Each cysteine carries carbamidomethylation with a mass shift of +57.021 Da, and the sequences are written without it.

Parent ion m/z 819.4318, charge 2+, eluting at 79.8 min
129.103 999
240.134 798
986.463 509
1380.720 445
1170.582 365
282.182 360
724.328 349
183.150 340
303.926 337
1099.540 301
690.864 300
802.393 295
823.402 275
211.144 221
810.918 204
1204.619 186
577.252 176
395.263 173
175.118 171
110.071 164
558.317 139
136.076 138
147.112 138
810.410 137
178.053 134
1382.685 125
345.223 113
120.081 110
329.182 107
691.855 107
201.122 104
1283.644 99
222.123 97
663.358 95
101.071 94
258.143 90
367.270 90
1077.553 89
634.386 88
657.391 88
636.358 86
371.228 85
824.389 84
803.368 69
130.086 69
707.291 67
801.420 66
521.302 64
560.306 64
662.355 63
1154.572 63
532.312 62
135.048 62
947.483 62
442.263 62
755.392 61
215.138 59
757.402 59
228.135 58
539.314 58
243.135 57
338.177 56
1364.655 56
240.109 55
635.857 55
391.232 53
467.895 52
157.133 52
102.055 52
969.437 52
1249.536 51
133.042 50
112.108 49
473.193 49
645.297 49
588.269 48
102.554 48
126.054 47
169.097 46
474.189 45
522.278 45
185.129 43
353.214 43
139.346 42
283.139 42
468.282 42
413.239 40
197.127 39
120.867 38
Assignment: EKPLALYVFSNNDK (0.99)
Molecular formula: C75H116N18O23; Monoisotopic mass: 1636.8461 Da; Precursor mass error: +1.8 ppm; Share of listed intensity explained: 61%; Order not shown by the fragments: E1-K2, S10-D13
Ion assignments:
* 147.112 = y1
* 577.252 = y5
* 724.328 = y6
* 823.402 = y7
* 986.463 = y8
* 1099.540 = y9
* 1170.582 = y10
* 1283.644 = y11
* 1380.720 = y12
* 690.864 = y12^2
* 258.143 = b2
* 468.282 = b4
* 539.314 = b5
* 129.103 = y1-18
* 130.086 = y1-17
* 473.193 = y4-17
* 707.291 = y6-17
* 969.437 = y8-17
* 240.134 = b2-18
* 338.177 = b3-17
* 521.302 = b5-18
* 634.386 = b6-18
* 102.055 = a1
* 810.410 = precursor-18^2
* 810.918 = precursor-17^2
* 157.133 = int. LA-28
* 183.150 = int. PL-28
* 185.129 = int. LA
* 211.144 = int. PL
* 282.182 = int. PLA
* 395.263 = int. PLAL
* 120.081 = imm(F)
* 136.076 = imm(Y)

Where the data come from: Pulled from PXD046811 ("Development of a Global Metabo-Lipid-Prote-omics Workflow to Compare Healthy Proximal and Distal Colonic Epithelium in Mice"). Organism: Mus musculus. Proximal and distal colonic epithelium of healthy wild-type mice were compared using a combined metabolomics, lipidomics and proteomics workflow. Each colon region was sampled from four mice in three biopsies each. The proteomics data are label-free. Experimental condition: genotype: wild type; health: healthy. Peptides were generated by digestion with trypsin. Instrument and fragmentation method: Q Exactive HF-X, HCD.